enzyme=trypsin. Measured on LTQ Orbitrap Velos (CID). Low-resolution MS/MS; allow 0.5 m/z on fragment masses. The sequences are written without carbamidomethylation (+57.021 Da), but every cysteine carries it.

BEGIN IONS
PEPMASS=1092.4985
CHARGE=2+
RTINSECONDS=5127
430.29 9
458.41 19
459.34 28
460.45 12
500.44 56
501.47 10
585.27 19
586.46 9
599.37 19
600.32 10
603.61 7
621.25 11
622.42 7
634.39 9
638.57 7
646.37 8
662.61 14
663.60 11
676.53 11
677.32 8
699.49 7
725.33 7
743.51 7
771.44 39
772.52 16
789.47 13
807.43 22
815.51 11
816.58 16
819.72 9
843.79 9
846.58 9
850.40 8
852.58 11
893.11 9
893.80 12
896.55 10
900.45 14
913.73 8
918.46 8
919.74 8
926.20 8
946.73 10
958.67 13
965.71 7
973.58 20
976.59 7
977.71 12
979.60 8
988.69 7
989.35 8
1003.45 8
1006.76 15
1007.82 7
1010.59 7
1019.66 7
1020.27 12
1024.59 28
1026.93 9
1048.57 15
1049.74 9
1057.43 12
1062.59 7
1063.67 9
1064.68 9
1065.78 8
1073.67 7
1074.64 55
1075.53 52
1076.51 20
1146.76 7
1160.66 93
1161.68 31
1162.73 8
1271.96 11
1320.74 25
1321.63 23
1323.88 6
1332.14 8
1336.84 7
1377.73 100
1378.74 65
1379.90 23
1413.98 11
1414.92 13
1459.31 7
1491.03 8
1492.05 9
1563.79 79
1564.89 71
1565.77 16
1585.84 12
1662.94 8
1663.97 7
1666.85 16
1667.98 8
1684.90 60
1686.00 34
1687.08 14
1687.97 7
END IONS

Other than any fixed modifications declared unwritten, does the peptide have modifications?
Modifications to report: none.

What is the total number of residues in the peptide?
It contains 19 residues.

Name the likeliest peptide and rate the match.
  GYLSTVWGCPYEGDVPVER, 90%

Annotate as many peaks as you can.
y4 at 500.44 | y4 isotope at 501.47 | y5 at 599.37 | b6-H2O at 603.61 | b6 at 621.25 | y7 at 771.44 | y7 isotope at 772.52 | b7-H2O at 789.47 | b7 at 807.43 | b8-H2O at 846.58 | y8 at 900.45 | y16++ at 926.20 | b9 at 1024.59 | y9 at 1063.67 | y10 at 1160.66 | y10 isotope at 1161.68 | y11 at 1320.74 | y11 isotope at 1321.63 | y12 at 1377.73 | y12 isotope at 1378.74 | y13 at 1563.79 | y13 isotope at 1564.89 | b14 at 1585.84 | y14 at 1662.94 | y14 isotope at 1663.97 | b15-H2O at 1666.85 | b15-H2O isotope at 1667.98 | b15 at 1684.90 | b15 isotope at 1686.00

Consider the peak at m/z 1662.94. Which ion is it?
At m/z 1662.94: y14, corresponding to the last 14 residues (VWGCPYEGDVPVER), charge 1+.

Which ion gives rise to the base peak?
At m/z 1377.73 the ion is y12, which denotes the last 12 residues (GCPYEGDVPVER), charge 1+.